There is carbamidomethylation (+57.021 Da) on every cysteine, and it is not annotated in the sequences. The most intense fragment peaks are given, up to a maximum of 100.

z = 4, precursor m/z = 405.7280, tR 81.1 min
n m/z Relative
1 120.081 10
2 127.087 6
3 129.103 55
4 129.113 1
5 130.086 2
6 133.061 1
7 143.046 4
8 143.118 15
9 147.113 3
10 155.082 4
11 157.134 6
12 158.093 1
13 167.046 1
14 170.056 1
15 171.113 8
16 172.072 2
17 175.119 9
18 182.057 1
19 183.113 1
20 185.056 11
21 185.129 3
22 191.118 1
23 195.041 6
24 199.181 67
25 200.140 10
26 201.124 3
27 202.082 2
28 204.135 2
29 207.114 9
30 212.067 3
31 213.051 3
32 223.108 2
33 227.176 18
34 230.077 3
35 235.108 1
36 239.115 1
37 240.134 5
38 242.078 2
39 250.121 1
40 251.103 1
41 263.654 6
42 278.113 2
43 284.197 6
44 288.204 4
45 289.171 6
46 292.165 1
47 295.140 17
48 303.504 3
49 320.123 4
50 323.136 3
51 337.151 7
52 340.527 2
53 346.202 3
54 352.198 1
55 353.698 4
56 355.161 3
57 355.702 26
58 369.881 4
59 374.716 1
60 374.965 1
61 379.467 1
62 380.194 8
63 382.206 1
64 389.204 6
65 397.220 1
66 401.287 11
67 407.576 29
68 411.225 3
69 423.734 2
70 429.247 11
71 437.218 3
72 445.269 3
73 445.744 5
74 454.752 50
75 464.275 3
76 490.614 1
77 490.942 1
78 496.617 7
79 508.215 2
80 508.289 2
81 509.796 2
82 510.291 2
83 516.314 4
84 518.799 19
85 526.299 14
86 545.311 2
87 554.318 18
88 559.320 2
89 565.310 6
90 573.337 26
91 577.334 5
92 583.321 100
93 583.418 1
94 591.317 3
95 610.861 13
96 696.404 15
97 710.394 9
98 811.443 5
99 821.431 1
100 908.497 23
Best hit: DNGLLAKPTHGDIIR
Reliability: very strong, 99%
Molecular formula: C70H118N22O22
Calculated mass: 1618.8791 Da
Bond coverage: 13 of 14
Protein: Ornithine aminotransferase, mitochondrial (Oat, P29758)
Position in protein: 399-413
Residues the ladder does not order: D1-N2
Labelled peaks:
Imm-R 129.113
y1-NH3 158.093
y1 175.119
a2 202.082
b2-H2O 212.067
b2-NH3 213.051
b2 230.077
GLL internal 284.197
y2 288.204
y8^3 303.504
y9^3 346.202
y6^2 355.702
y10^3 369.881
y7-H2O^2 397.220
y3 401.287
y11^3 407.576
y12^3 445.269
y8-H2O^2 445.744
y8^2 454.752
y13^3 464.275
PTHGD internal 508.215
y9-H2O^2 509.796
y9-NH3^2 510.291
y4 516.314
y9^2 518.799
y10-H2O^2 545.311
y10^2 554.318
y5 573.337
y11^2 610.861
y6 710.394
y7 811.443
y8 908.497

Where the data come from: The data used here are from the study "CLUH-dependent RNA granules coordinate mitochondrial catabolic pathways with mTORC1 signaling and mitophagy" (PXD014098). The sample is from Mus musculus. Conditions of this sample: material: primary hepatocytes; genotype: liver-specific Cluh knockout. Digestion: trypsin. Mass spectrometer Q Exactive, fragmentation HCD.